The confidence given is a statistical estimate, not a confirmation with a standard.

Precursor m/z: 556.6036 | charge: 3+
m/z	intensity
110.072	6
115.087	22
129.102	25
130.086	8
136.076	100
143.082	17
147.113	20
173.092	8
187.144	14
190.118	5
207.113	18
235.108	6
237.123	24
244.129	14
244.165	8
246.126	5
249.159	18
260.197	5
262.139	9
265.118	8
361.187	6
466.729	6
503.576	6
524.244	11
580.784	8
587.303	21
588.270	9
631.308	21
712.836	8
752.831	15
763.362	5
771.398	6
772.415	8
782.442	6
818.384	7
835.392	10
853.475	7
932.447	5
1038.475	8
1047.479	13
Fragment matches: y1 (147.113), y2 (262.139), y5 (587.303), y7 (772.415), y8 (932.447), y8^2 (466.729), y9 (1047.479), y9^2 (524.244), y10^2 (580.784), y11^2 (631.308), y12^2 (712.836), y13^2 (763.362), b2 (143.082), b3 (244.129), y1-18 (129.102), y1-17 (130.086), b14-17^2 (752.831), a2 (115.087), internal-AT (173.092), internal-TY-28 (237.123), internal-TY (265.118), Y immonium (136.076)
Matches:
#1 AATYTIDC[Carbamidomethyl]GKPVEDK [firm]
Chemical formula: C71H114N18O26S
Calculated monoisotopic mass: 1666.7872 Da
Precursor error: +1.0 ppm
Bonds covered: 10 of 14
From protein: Large ribosomal subunit protein eL22 (AXG93_1520s1030, A0A176VGD8)
Residues: 20-34
Species: Marchantia polymorpha

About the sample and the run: Sample species: Marchantia polymorpha. The sample was digested using trypsin. MS2 spectra: HCD, acquired on Q Exactive Plus.